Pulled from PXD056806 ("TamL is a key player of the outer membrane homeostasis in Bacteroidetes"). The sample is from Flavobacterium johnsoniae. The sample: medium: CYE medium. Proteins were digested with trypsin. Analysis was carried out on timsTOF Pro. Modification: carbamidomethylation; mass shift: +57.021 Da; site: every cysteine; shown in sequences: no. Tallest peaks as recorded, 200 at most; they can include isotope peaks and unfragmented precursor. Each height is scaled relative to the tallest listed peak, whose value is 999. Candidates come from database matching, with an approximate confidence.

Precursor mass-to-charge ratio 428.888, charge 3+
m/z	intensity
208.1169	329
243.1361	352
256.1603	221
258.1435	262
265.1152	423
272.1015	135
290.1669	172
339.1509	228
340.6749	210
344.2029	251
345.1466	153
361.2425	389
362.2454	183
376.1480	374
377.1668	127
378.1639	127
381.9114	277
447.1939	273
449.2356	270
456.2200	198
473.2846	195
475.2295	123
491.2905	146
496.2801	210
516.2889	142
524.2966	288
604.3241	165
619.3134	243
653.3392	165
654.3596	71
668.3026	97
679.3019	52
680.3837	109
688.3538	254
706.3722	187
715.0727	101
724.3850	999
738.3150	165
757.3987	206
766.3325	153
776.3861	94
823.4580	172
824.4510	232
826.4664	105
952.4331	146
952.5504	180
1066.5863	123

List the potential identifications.
SMDKVAYETLK (firm, 99%)

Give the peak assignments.
y3 at 361.2425 | y5 at 653.3392 | y6 at 724.3850 | y7 at 823.4580 | y9 at 1066.5863 | y6-H2O at 706.3722 | y3 iso1 at 362.2454